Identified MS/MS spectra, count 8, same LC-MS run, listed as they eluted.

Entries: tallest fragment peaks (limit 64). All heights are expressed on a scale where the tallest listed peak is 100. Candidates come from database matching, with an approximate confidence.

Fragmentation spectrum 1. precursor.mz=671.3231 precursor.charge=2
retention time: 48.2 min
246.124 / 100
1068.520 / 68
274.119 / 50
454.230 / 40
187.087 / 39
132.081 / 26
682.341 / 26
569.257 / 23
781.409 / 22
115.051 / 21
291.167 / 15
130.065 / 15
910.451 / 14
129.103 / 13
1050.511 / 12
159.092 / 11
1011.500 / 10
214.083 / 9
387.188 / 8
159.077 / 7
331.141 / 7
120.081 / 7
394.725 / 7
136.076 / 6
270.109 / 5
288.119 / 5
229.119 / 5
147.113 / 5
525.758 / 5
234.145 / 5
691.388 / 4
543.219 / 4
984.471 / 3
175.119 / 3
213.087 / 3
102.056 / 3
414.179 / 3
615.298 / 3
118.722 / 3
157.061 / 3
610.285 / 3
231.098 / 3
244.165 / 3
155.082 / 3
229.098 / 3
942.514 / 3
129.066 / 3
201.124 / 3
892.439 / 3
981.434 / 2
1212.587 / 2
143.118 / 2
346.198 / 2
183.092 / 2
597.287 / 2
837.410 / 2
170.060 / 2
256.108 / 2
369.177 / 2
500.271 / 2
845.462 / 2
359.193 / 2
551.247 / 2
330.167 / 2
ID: SWGTEVIDYGSK (prob. 0.99)
Marked peaks:
246.124 / 100 [a2]
1068.520 / 68 [y10]
274.119 / 50 [b2]
454.230 / 40 [y4]
187.087 / 39 [n/a]
132.081 / 26 [n/a]
682.341 / 26 [y6]
569.257 / 23 [y5]
781.409 / 22 [y7]
115.051 / 21 [n/a]
291.167 / 15 [y3]
130.065 / 15 [n/a]
910.451 / 14 [y8]
129.103 / 13 [y1-H2O]
1050.511 / 12 [y10-H2O]
159.092 / 11 [imm W]
1011.500 / 10 [y9]
214.083 / 9 [n/a]
387.188 / 8 [int GTEV]
159.077 / 7 [int GT]
331.141 / 7 [b3]
120.081 / 7 [n/a]
394.725 / 7 [n/a]
136.076 / 6 [imm Y]
270.109 / 5 [int GTE-H2O]
288.119 / 5 [int GTE]
229.119 / 5 [int EV]
147.113 / 5 [y1]
525.758 / 5 [y10-H2O(2+)]
234.145 / 5 [y2]
691.388 / 4 [n/a]
543.219 / 4 [b5-H2O]
984.471 / 3 [n/a]
175.119 / 3 [n/a]
213.087 / 3 [int TE-H2O]
102.056 / 3 [imm E]
414.179 / 3 [b4-H2O]
615.298 / 3 [n/a]
118.722 / 3 [n/a]
157.061 / 3 [n/a]
610.285 / 3 [n/a]
231.098 / 3 [int TE]
244.165 / 3 [n/a]
155.082 / 3 [n/a]
229.098 / 3 [n/a]
942.514 / 3 [n/a]
129.066 / 3 [n/a]
201.124 / 3 [int EV-CO]
892.439 / 3 [y8-H2O]
981.434 / 2 [n/a]
1212.587 / 2 [n/a]
143.118 / 2 [n/a]
346.198 / 2 [n/a]
183.092 / 2 [n/a]
597.287 / 2 [n/a]
837.410 / 2 [n/a]
170.060 / 2 [n/a]
256.108 / 2 [b2-H2O]
369.177 / 2 [n/a]
500.271 / 2 [n/a]
845.462 / 2 [n/a]
359.193 / 2 [n/a]
551.247 / 2 [y5-H2O]
330.167 / 2 [int TEV]

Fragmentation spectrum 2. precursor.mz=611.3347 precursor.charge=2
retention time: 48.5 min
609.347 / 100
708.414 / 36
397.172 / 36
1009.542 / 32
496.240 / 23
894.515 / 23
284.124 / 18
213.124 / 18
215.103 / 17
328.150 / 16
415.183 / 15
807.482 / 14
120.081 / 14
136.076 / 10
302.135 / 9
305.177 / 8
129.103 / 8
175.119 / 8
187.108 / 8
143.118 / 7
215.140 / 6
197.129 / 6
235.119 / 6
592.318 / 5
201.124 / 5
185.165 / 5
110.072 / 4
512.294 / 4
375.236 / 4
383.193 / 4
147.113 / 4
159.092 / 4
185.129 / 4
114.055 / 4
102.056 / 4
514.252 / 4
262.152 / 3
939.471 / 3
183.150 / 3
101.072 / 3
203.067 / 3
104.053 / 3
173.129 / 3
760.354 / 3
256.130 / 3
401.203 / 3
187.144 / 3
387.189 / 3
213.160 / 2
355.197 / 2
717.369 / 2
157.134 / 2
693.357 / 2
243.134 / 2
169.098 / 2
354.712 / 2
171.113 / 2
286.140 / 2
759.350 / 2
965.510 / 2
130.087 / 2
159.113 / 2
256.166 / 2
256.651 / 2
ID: [+42.0106]-AVDSVVPHLSR (prob. 0.99)
Marked peaks:
609.347 / 100 [y5]
708.414 / 36 [y6]
397.172 / 36 [b4-H2O]
1009.542 / 32 [y9]
496.240 / 23 [b5-H2O]
894.515 / 23 [y8]
284.124 / 18 [int VDS-H2O]
213.124 / 18 [b2]
215.103 / 17 [int VD]
328.150 / 16 [b3]
415.183 / 15 [b4]
807.482 / 14 [y7]
120.081 / 14 [n/a]
136.076 / 10 [n/a]
302.135 / 9 [int VDS]
305.177 / 8 [y5(2+)]
129.103 / 8 [n/a]
175.119 / 8 [y1]
187.108 / 8 [int SV]
143.118 / 7 [n/a]
215.140 / 6 [n/a]
197.129 / 6 [int VP]
235.119 / 6 [int PH]
592.318 / 5 [y5-NH3]
201.124 / 5 [int LS]
185.165 / 5 [n/a]
110.072 / 4 [imm H]
512.294 / 4 [y4]
375.236 / 4 [y3]
383.193 / 4 [n/a]
147.113 / 4 [n/a]
159.092 / 4 [n/a]
185.129 / 4 [a2]
114.055 / 4 [b1]
102.056 / 4 [n/a]
514.252 / 4 [b5]
262.152 / 3 [y2]
939.471 / 3 [n/a]
183.150 / 3 [n/a]
101.072 / 3 [n/a]
203.067 / 3 [int DS]
104.053 / 3 [n/a]
173.129 / 3 [int LS-CO]
760.354 / 3 [n/a]
256.130 / 3 [n/a]
401.203 / 3 [int VDSV]
187.144 / 3 [n/a]
387.189 / 3 [a4]
213.160 / 2 [n/a]
355.197 / 2 [n/a]
717.369 / 2 [n/a]
157.134 / 2 [n/a]
693.357 / 2 [n/a]
243.134 / 2 [n/a]
169.098 / 2 [int SV-H2O]
354.712 / 2 [y6(2+)]
171.113 / 2 [n/a]
286.140 / 2 [n/a]
759.350 / 2 [n/a]
965.510 / 2 [n/a]
130.087 / 2 [n/a]
159.113 / 2 [int SV-CO]
256.166 / 2 [n/a]
256.651 / 2 [n/a]

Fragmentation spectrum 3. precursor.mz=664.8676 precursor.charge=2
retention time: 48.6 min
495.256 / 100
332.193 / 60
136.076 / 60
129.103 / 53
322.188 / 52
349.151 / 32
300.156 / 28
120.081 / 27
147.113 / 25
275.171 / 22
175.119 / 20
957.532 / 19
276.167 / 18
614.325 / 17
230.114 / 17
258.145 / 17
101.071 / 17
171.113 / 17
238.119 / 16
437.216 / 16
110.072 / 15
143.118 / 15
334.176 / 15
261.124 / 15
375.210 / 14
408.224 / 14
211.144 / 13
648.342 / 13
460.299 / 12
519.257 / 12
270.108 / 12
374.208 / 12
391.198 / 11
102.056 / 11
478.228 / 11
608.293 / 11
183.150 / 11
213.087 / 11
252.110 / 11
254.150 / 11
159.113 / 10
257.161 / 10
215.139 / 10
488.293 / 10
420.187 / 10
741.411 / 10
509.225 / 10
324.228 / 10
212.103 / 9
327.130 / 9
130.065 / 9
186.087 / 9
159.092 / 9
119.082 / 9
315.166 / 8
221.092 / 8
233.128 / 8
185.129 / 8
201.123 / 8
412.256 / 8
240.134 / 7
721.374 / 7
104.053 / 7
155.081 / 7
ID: YPLLIDPQGQGK (prob. 0.85); or YPLLIDPQGGQK (prob. 0.05)
Marked peaks (first sequence):
495.256 / 100 [n/a]
332.193 / 60 [y3]
136.076 / 60 [imm Y]
129.103 / 53 [y1-H2O]
322.188 / 52 [n/a]
349.151 / 32 [n/a]
300.156 / 28 [n/a]
120.081 / 27 [n/a]
147.113 / 25 [y1]
275.171 / 22 [n/a]
175.119 / 20 [n/a]
957.532 / 19 [n/a]
276.167 / 18 [n/a]
614.325 / 17 [y6]
230.114 / 17 [n/a]
258.145 / 17 [n/a]
101.071 / 17 [imm Q]
171.113 / 17 [n/a]
238.119 / 16 [n/a]
437.216 / 16 [n/a]
110.072 / 15 [n/a]
143.118 / 15 [n/a]
334.176 / 15 [n/a]
261.124 / 15 [b2]
375.210 / 14 [n/a]
408.224 / 14 [n/a]
211.144 / 13 [n/a]
648.342 / 13 [n/a]
460.299 / 12 [n/a]
519.257 / 12 [n/a]
270.108 / 12 [n/a]
374.208 / 12 [b3]
391.198 / 11 [n/a]
102.056 / 11 [n/a]
478.228 / 11 [n/a]
608.293 / 11 [n/a]
183.150 / 11 [n/a]
213.087 / 11 [n/a]
252.110 / 11 [n/a]
254.150 / 11 [n/a]
159.113 / 10 [n/a]
257.161 / 10 [n/a]
215.139 / 10 [n/a]
488.293 / 10 [n/a]
420.187 / 10 [n/a]
741.411 / 10 [n/a]
509.225 / 10 [n/a]
324.228 / 10 [n/a]
212.103 / 9 [n/a]
327.130 / 9 [n/a]
130.065 / 9 [n/a]
186.087 / 9 [n/a]
159.092 / 9 [n/a]
119.082 / 9 [n/a]
315.166 / 8 [y3-NH3]
221.092 / 8 [n/a]
233.128 / 8 [a2]
185.129 / 8 [n/a]
201.123 / 8 [n/a]
412.256 / 8 [n/a]
240.134 / 7 [n/a]
721.374 / 7 [n/a]
104.053 / 7 [n/a]
155.081 / 7 [n/a]

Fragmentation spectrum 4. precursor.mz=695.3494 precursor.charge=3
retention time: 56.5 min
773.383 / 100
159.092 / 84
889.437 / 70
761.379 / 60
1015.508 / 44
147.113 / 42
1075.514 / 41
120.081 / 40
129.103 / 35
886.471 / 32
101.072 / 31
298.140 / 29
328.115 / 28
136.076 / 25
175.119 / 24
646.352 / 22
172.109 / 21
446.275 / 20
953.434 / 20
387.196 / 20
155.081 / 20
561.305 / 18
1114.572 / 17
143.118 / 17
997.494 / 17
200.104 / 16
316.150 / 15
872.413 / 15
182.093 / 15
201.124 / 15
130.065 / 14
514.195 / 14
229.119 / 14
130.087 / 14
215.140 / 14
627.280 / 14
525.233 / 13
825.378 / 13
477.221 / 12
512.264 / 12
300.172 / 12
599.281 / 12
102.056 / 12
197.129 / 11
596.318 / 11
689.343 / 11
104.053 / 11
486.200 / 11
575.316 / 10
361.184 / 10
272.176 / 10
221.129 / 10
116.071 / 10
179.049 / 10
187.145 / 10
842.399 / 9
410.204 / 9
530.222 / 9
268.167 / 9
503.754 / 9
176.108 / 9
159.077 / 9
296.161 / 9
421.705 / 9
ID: QAIDDKGNQVELPDDWLK (prob. 0.99)
Marked peaks:
773.383 / 100 [y6]
159.092 / 84 [imm W]
889.437 / 70 [n/a]
761.379 / 60 [n/a]
1015.508 / 44 [y8]
147.113 / 42 [y1]
1075.514 / 41 [n/a]
120.081 / 40 [n/a]
129.103 / 35 [y1-H2O]
886.471 / 32 [y7]
101.072 / 31 [a1]
298.140 / 29 [n/a]
328.115 / 28 [int PDD]
136.076 / 25 [n/a]
175.119 / 24 [n/a]
646.352 / 22 [n/a]
172.109 / 21 [a2]
446.275 / 20 [y3]
953.434 / 20 [b9-NH3]
387.196 / 20 [y6(2+)]
155.081 / 20 [n/a]
561.305 / 18 [y4]
1114.572 / 17 [y9]
143.118 / 17 [n/a]
997.494 / 17 [y8-H2O]
200.104 / 16 [b2]
316.150 / 15 [n/a]
872.413 / 15 [n/a]
182.093 / 15 [b2-H2O]
201.124 / 15 [int ID-CO]
130.065 / 14 [n/a]
514.195 / 14 [int PDDW]
229.119 / 14 [int ID]
130.087 / 14 [y1-NH3]
215.140 / 14 [n/a]
627.280 / 14 [int PDDWL]
525.233 / 13 [b5-H2O]
825.378 / 13 [b8-NH3]
477.221 / 12 [b9-NH3(2+)]
512.264 / 12 [n/a]
300.172 / 12 [int WL]
599.281 / 12 [n/a]
102.056 / 12 [imm E]
197.129 / 11 [n/a]
596.318 / 11 [n/a]
689.343 / 11 [parent-H2O(3+)]
104.053 / 11 [n/a]
486.200 / 11 [n/a]
575.316 / 10 [n/a]
361.184 / 10 [n/a]
272.176 / 10 [int WL-CO]
221.129 / 10 [n/a]
116.071 / 10 [n/a]
179.049 / 10 [n/a]
187.145 / 10 [n/a]
842.399 / 9 [b8]
410.204 / 9 [b4-H2O]
530.222 / 9 [int DDWL]
268.167 / 9 [n/a]
503.754 / 9 [n/a]
176.108 / 9 [n/a]
159.077 / 9 [n/a]
296.161 / 9 [b3-NH3]
421.705 / 9 [b8(2+)]

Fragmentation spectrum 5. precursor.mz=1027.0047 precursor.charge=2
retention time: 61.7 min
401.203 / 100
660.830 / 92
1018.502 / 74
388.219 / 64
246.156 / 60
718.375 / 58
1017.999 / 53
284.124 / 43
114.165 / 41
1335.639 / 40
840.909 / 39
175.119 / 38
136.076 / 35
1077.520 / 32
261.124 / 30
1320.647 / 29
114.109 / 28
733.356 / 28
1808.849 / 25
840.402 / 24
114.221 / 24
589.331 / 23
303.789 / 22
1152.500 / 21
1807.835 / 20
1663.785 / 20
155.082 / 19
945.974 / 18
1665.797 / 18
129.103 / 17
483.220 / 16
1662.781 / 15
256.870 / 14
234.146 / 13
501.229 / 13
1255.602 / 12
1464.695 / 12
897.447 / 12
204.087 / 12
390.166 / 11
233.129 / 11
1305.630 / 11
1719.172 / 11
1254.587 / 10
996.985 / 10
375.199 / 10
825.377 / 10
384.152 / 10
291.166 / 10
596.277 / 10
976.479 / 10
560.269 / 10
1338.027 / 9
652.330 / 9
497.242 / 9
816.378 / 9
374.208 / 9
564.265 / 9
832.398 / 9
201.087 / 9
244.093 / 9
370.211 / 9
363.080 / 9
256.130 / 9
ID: YPIPFDSRPFDETIEAR (prob. 0.99)
Marked peaks:
401.203 / 100 [n/a]
660.830 / 92 [y11(2+)]
1018.502 / 74 [parent-NH3(2+)]
388.219 / 64 [n/a]
246.156 / 60 [y2]
718.375 / 58 [y6]
1017.999 / 53 [parent-H2O(2+)]
284.124 / 43 [n/a]
114.165 / 41 [n/a]
1335.639 / 40 [b11]
840.909 / 39 [y14(2+) 13C]
175.119 / 38 [y1]
136.076 / 35 [imm Y]
1077.520 / 32 [y9]
261.124 / 30 [b2]
1320.647 / 29 [y11]
114.109 / 28 [n/a]
733.356 / 28 [b6]
1808.849 / 25 [n/a]
840.402 / 24 [y14(2+)]
114.221 / 24 [n/a]
589.331 / 23 [y5]
303.789 / 22 [n/a]
1152.500 / 21 [n/a]
1807.835 / 20 [n/a]
1663.785 / 20 [y14-NH3 13C]
155.082 / 19 [n/a]
945.974 / 18 [n/a]
1665.797 / 18 [n/a]
129.103 / 17 [n/a]
483.220 / 16 [n/a]
1662.781 / 15 [y14-NH3]
256.870 / 14 [n/a]
234.146 / 13 [n/a]
501.229 / 13 [n/a]
1255.602 / 12 [n/a]
1464.695 / 12 [n/a]
897.447 / 12 [n/a]
204.087 / 12 [n/a]
390.166 / 11 [n/a]
233.129 / 11 [a2]
1305.630 / 11 [n/a]
1719.172 / 11 [n/a]
1254.587 / 10 [n/a]
996.985 / 10 [n/a]
375.199 / 10 [y3]
825.377 / 10 [n/a]
384.152 / 10 [n/a]
291.166 / 10 [n/a]
596.277 / 10 [n/a]
976.479 / 10 [n/a]
560.269 / 10 [n/a]
1338.027 / 9 [n/a]
652.330 / 9 [n/a]
497.242 / 9 [n/a]
816.378 / 9 [y7-NH3]
374.208 / 9 [b3]
564.265 / 9 [n/a]
832.398 / 9 [n/a]
201.087 / 9 [int EA]
244.093 / 9 [n/a]
370.211 / 9 [n/a]
363.080 / 9 [n/a]
256.130 / 9 [n/a]

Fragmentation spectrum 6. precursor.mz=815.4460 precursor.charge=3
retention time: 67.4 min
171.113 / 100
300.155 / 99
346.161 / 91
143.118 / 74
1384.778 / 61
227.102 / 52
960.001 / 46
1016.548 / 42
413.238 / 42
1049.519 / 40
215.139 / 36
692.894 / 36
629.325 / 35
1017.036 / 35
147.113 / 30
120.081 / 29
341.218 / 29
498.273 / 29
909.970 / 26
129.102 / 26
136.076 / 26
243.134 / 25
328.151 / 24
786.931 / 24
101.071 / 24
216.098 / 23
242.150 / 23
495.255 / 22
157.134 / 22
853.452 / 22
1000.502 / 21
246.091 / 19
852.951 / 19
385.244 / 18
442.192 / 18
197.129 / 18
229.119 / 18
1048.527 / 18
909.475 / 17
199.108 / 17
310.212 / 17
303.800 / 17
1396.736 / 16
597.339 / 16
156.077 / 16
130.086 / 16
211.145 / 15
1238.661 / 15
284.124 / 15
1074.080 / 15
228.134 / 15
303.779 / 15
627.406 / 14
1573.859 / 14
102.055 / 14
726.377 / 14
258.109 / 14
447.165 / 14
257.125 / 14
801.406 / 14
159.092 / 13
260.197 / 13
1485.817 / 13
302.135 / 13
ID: AVEILTNMSTPLSLNDRESLLK (prob. 0.90)
Marked peaks:
171.113 / 100 [b2]
300.155 / 99 [b3]
346.161 / 91 [n/a]
143.118 / 74 [a2]
1384.778 / 61 [y12]
227.102 / 52 [n/a]
960.001 / 46 [y17(2+)]
1016.548 / 42 [y18(2+)]
413.238 / 42 [b4]
1049.519 / 40 [n/a]
215.139 / 36 [n/a]
692.894 / 36 [y12(2+)]
629.325 / 35 [n/a]
1017.036 / 35 [n/a]
147.113 / 30 [y1]
120.081 / 29 [n/a]
341.218 / 29 [n/a]
498.273 / 29 [n/a]
909.970 / 26 [y16(2+) 13C]
129.102 / 26 [y1-H2O]
136.076 / 26 [n/a]
243.134 / 25 [n/a]
328.151 / 24 [n/a]
786.931 / 24 [y14(2+)]
101.071 / 24 [n/a]
216.098 / 23 [n/a]
242.150 / 23 [n/a]
495.255 / 22 [n/a]
157.134 / 22 [n/a]
853.452 / 22 [n/a]
1000.502 / 21 [n/a]
246.091 / 19 [n/a]
852.951 / 19 [n/a]
385.244 / 18 [a4]
442.192 / 18 [n/a]
197.129 / 18 [n/a]
229.119 / 18 [n/a]
1048.527 / 18 [n/a]
909.475 / 17 [y16(2+)]
199.108 / 17 [n/a]
310.212 / 17 [n/a]
303.800 / 17 [n/a]
1396.736 / 16 [n/a]
597.339 / 16 [n/a]
156.077 / 16 [n/a]
130.086 / 16 [y1-NH3]
211.145 / 15 [n/a]
1238.661 / 15 [n/a]
284.124 / 15 [n/a]
1074.080 / 15 [n/a]
228.134 / 15 [n/a]
303.779 / 15 [n/a]
627.406 / 14 [n/a]
1573.859 / 14 [n/a]
102.055 / 14 [imm E]
726.377 / 14 [n/a]
258.109 / 14 [n/a]
447.165 / 14 [n/a]
257.125 / 14 [n/a]
801.406 / 14 [n/a]
159.092 / 13 [n/a]
260.197 / 13 [y2]
1485.817 / 13 [y13]
302.135 / 13 [n/a]

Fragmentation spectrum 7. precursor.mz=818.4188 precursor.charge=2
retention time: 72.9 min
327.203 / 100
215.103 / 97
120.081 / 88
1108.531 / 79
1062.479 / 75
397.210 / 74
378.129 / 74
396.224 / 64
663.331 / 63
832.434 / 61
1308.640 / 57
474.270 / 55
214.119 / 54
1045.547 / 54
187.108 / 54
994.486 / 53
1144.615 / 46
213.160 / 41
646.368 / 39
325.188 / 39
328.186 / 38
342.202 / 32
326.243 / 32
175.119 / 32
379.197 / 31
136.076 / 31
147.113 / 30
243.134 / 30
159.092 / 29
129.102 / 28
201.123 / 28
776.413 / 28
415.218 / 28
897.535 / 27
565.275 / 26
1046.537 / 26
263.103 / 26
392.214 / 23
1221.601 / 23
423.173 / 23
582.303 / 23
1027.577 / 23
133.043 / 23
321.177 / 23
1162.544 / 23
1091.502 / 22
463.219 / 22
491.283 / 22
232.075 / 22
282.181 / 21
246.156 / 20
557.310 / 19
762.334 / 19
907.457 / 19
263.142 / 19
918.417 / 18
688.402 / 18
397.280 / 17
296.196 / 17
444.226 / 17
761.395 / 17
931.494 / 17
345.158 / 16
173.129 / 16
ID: DVLSINSMIGDVASSK (prob. 0.99)
Marked peaks:
327.203 / 100 [n/a]
215.103 / 97 [b2]
120.081 / 88 [n/a]
1108.531 / 79 [y11]
1062.479 / 75 [n/a]
397.210 / 74 [b4-H2O]
378.129 / 74 [n/a]
396.224 / 64 [n/a]
663.331 / 63 [y7]
832.434 / 61 [n/a]
1308.640 / 57 [y13]
474.270 / 55 [n/a]
214.119 / 54 [n/a]
1045.547 / 54 [n/a]
187.108 / 54 [a2]
994.486 / 53 [y10]
1144.615 / 46 [n/a]
213.160 / 41 [n/a]
646.368 / 39 [n/a]
325.188 / 39 [n/a]
328.186 / 38 [b3]
342.202 / 32 [n/a]
326.243 / 32 [n/a]
175.119 / 32 [n/a]
379.197 / 31 [n/a]
136.076 / 31 [n/a]
147.113 / 30 [y1]
243.134 / 30 [n/a]
159.092 / 29 [n/a]
129.102 / 28 [y1-H2O]
201.123 / 28 [n/a]
776.413 / 28 [y8]
415.218 / 28 [b4]
897.535 / 27 [n/a]
565.275 / 26 [n/a]
1046.537 / 26 [n/a]
263.103 / 26 [n/a]
392.214 / 23 [y4]
1221.601 / 23 [n/a]
423.173 / 23 [n/a]
582.303 / 23 [n/a]
1027.577 / 23 [n/a]
133.043 / 23 [n/a]
321.177 / 23 [y3]
1162.544 / 23 [n/a]
1091.502 / 22 [y11-NH3]
463.219 / 22 [n/a]
491.283 / 22 [y5]
232.075 / 22 [n/a]
282.181 / 21 [n/a]
246.156 / 20 [n/a]
557.310 / 19 [n/a]
762.334 / 19 [n/a]
907.457 / 19 [y9]
263.142 / 19 [n/a]
918.417 / 18 [n/a]
688.402 / 18 [n/a]
397.280 / 17 [n/a]
296.196 / 17 [n/a]
444.226 / 17 [n/a]
761.395 / 17 [n/a]
931.494 / 17 [n/a]
345.158 / 16 [n/a]
173.129 / 16 [n/a]
Looks chimeric with: FDDIVNVADGIMVAR, 2+, precursor 817.92. Ions: 175.119 is y1; 246.156 is y2; 263.103 is b2; 378.129 is b3; 646.368 is y6; 761.395 is y7; 832.434 is y8; 1045.547 is y10; 1144.615 is y11

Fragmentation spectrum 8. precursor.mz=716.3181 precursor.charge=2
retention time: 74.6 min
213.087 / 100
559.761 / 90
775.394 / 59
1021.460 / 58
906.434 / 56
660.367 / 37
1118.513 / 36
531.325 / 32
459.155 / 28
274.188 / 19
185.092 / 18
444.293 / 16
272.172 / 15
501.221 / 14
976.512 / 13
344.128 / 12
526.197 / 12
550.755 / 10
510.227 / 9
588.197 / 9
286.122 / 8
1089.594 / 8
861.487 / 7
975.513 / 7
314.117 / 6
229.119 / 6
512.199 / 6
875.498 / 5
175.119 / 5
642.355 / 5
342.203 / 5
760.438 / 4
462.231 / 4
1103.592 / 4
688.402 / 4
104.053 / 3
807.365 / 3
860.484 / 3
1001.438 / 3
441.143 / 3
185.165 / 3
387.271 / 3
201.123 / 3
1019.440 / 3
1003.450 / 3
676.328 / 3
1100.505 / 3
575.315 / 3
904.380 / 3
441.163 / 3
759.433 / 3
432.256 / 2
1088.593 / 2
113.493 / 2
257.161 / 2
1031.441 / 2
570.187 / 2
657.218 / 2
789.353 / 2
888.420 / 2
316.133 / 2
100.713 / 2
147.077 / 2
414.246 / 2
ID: [-17.0265]-QDVDAMMSLADPR (prob. 0.90)
Marked peaks:
213.087 / 100 [n/a]
559.761 / 90 [n/a]
775.394 / 59 [n/a]
1021.460 / 58 [n/a]
906.434 / 56 [n/a]
660.367 / 37 [n/a]
1118.513 / 36 [n/a]
531.325 / 32 [n/a]
459.155 / 28 [n/a]
274.188 / 19 [n/a]
185.092 / 18 [n/a]
444.293 / 16 [n/a]
272.172 / 15 [y2]
501.221 / 14 [n/a]
976.512 / 13 [n/a]
344.128 / 12 [n/a]
526.197 / 12 [n/a]
550.755 / 10 [n/a]
510.227 / 9 [n/a]
588.197 / 9 [n/a]
286.122 / 8 [n/a]
1089.594 / 8 [n/a]
861.487 / 7 [n/a]
975.513 / 7 [n/a]
314.117 / 6 [n/a]
229.119 / 6 [n/a]
512.199 / 6 [b5]
875.498 / 5 [n/a]
175.119 / 5 [y1]
642.355 / 5 [n/a]
342.203 / 5 [n/a]
760.438 / 4 [n/a]
462.231 / 4 [n/a]
1103.592 / 4 [n/a]
688.402 / 4 [n/a]
104.053 / 3 [imm M]
807.365 / 3 [n/a]
860.484 / 3 [n/a]
1001.438 / 3 [n/a]
441.143 / 3 [n/a]
185.165 / 3 [n/a]
387.271 / 3 [n/a]
201.123 / 3 [n/a]
1019.440 / 3 [n/a]
1003.450 / 3 [n/a]
676.328 / 3 [n/a]
1100.505 / 3 [n/a]
575.315 / 3 [n/a]
904.380 / 3 [n/a]
441.163 / 3 [b4]
759.433 / 3 [n/a]
432.256 / 2 [n/a]
1088.593 / 2 [n/a]
113.493 / 2 [n/a]
257.161 / 2 [n/a]
1031.441 / 2 [n/a]
570.187 / 2 [n/a]
657.218 / 2 [n/a]
789.353 / 2 [n/a]
888.420 / 2 [n/a]
316.133 / 2 [n/a]
100.713 / 2 [n/a]
147.077 / 2 [n/a]
414.246 / 2 [n/a]

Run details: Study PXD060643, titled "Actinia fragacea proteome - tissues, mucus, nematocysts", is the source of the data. Sample: Actinia fragacea. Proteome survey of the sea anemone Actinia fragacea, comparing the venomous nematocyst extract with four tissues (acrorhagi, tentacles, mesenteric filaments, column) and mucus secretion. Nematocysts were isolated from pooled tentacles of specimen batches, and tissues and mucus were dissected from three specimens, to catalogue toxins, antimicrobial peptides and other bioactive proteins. Recorded for this sample: extract: SDT buffer protein extract, trypsin digest. The enzyme used for digestion was trypsin. Mass spectrometer: Q Exactive HF. Fragmentation method: HCD.